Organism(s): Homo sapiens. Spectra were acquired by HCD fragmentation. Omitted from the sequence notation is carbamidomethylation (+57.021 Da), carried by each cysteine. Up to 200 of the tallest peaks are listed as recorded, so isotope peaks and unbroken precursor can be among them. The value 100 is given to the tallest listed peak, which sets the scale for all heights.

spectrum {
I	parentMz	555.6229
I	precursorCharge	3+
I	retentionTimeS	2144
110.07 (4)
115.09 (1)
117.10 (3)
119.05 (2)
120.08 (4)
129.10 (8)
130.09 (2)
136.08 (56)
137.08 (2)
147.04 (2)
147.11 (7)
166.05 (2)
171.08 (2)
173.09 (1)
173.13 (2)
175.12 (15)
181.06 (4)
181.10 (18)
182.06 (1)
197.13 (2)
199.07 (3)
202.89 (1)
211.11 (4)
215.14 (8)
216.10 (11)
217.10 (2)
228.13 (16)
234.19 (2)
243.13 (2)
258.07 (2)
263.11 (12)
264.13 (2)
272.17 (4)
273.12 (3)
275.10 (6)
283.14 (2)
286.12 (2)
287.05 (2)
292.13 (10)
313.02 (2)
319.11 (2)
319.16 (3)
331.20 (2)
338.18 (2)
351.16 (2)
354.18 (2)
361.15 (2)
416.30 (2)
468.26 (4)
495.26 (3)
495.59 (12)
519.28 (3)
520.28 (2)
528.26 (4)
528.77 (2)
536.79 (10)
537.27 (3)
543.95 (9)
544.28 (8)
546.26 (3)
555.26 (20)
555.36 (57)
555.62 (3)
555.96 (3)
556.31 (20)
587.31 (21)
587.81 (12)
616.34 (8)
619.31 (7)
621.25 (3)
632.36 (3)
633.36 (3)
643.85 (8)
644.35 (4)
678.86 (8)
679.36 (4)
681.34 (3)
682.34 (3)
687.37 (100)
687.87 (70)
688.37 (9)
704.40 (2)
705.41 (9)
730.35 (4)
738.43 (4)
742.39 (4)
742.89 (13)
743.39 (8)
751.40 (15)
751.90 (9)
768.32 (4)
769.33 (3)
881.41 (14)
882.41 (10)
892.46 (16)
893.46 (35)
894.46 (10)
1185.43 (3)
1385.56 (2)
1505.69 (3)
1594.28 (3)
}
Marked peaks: 175.12 y1 +R, 519.28 y5, 616.34 y6 +P, 468.26 y8(2+) +YR, 536.79 y9(2+) +H, 587.31 y10(2+) +T, 643.85 y11(2+) +I, 687.37 y12(2+) +S, 751.40 y13(2+) +Q, 292.13 b2 +YQ, 730.35 b6, 528.26 y9-NH3(2+), 678.86 y12-NH3(2+), 742.39 y13-H2O(2+), 742.89 y13-NH3(2+), 275.10 b2-NH3, 361.15 b3-H2O, 264.13 a2, 351.16 a3, 555.62 p(3+), 197.13 internal-PV, 215.14 internal-IT, 216.10 internal-QS, 110.07 immonium H, 136.08 immonium Y, 137.08 immonium Y iso1, 217.10 internal-QS iso1, 520.28 y5 iso1, 528.77 y9-NH3(2+) iso1, 555.96 p(3+) iso1, 587.81 y10(2+) iso1, 644.35 y11(2+) iso1, 679.36 y12-NH3(2+) iso1, 687.87 y12(2+) iso1, 688.37 y12(2+) iso2, 743.39 y13-NH3(2+) iso1, 751.90 y13(2+) iso1
Possible identities: {"YQSITHYRPVSASR": "99%"}
Chemical formula: C73H113N23O22
Calculated monoisotopic mass: 1663.8431 Da
Mass error: +2.3 ppm
Source protein: Emerin (EMD, P50402)
Location: 161-174
Neutral mass: 1663.847 Da
Residues the ladder does not order: Y7-R8, V10-S13